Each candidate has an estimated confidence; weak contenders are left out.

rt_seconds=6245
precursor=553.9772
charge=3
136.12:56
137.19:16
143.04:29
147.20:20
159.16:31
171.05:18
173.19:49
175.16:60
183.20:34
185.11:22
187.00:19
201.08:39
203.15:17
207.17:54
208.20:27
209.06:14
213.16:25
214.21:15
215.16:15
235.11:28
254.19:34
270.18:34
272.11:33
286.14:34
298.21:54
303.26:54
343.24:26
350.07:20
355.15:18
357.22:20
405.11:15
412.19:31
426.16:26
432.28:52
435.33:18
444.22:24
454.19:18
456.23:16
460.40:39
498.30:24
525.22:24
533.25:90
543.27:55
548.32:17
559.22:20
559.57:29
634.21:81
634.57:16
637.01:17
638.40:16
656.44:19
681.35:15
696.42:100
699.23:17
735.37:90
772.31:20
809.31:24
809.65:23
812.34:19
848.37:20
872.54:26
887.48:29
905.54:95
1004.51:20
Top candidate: ISAVTALVGLTTTEAGR, probability 99%
Modifications: none
Precursor error: -6.3 ppm
Explained intensity: 45%
Cleavages seen: 12 of 16
From protein: HECT-type E3 ubiquitin transferase (AB1Y20_007617, A0AB34IW00)
Location: 337-353
Neutral mass: 1658.910 Da
Order not shown by the fragments: I1-S2, V4-A6, A15-G16
Assignments:
y1	175.16
y3	303.26
y4	432.28
y5	533.25
y6	634.21
y7	735.37
y8	848.37
y9	905.54
y10	1004.51
y11^2	559.57
b2	201.08
b3	272.11
b6	543.27
b7	656.44
b9	812.34
y2-NH3	215.16
y9-H2O	887.48
b6-H2O	525.22
b7-H2O	638.40
a2	173.19
a4	343.24
b5-H2O or b10-H2O^2	454.19

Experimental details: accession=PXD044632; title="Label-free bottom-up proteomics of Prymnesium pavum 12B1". Source organism: Prymnesium parvum. Experimental condition: strain: 12B1; material: lyophilized cell pellet; extract: tryptic peptides (urea/SDS lysate). The digesting enzyme was trypsin. The measurements used Orbitrap Fusion as the mass spectrometer and HCD for fragmentation. Fragments were measured at unit resolution, so match them within 0.5 m/z.